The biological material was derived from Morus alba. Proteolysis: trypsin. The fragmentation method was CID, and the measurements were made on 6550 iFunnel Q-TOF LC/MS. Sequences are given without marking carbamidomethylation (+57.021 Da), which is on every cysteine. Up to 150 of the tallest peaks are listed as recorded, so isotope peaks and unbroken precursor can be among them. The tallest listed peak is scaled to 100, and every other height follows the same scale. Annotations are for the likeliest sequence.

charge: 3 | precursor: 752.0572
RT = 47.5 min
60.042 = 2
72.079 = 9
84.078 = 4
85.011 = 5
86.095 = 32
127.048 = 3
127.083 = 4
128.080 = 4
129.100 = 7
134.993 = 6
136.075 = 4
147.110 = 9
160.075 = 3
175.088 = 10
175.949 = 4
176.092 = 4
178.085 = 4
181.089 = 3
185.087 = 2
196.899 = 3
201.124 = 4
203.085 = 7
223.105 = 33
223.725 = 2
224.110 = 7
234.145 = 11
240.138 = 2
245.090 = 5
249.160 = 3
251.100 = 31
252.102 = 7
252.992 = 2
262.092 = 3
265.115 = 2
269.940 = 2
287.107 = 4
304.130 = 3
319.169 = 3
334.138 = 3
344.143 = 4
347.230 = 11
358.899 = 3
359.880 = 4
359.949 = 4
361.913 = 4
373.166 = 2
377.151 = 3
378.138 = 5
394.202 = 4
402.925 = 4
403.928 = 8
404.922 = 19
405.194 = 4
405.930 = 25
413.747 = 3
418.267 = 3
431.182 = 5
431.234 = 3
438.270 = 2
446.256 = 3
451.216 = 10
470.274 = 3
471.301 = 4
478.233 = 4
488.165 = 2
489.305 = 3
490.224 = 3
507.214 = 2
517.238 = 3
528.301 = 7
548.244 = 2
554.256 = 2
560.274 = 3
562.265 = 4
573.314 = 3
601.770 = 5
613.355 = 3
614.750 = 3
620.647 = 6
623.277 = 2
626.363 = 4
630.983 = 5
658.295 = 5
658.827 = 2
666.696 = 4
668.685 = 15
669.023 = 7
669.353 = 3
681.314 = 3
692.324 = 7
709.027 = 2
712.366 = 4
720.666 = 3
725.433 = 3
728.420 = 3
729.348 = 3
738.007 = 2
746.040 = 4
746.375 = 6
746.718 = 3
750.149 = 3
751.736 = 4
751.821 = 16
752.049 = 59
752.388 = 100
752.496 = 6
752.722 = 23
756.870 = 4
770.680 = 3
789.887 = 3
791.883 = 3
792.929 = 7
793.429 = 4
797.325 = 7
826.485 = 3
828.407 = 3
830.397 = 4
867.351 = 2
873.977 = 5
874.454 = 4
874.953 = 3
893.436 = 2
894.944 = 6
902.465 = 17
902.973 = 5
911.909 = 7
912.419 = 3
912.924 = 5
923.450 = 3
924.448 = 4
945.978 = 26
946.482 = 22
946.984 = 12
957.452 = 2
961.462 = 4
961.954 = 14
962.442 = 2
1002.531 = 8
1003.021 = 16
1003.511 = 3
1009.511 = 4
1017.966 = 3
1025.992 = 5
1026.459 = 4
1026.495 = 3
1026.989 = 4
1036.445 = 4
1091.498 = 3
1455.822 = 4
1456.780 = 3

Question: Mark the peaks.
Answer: 752.388 [prec^3+ isotope]; 752.049 [prec^3+]; 223.105 [a2]; 86.095 [immonium L/I]; 251.100 [b2]; 945.978 [y18^2+]; 752.722 [prec^3+ 2nd isotope]; 946.482 [y18^2+ isotope]; 902.465 [y17^2+]; 668.685 [y19^3+]; 946.984 [y18^2+ 2nd isotope]; 234.145 [y2]; 347.230 [y3]; 451.216 [b4]; 72.079 [immonium V]; 147.110 [y1]; 1002.531 [y19^2+]; 224.110 [a2 isotope]; 252.102 [b2 isotope]; 669.023 [y19^3+ isotope]; 746.375 [prec-NH3^3+]; 902.973 [y17^2+ isotope]; 658.295 [b12^2+]; 136.075 [immonium Y]; 471.301 [y5-H2O]; 201.124 [y4-NH3^2+]; 626.363 [y6]; 746.040 [prec-H2O^3+]; 344.143 [internal DDI]; 490.224 [b5-H2O]; 418.267 [y4]; 669.353 [y19^3+ 2nd isotope]; 725.433 [y7]; 826.485 [y8]; 413.747 [y8^2+]; 489.305 [y5]

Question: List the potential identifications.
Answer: SYISGYQASKDDITVHAALSK, 90%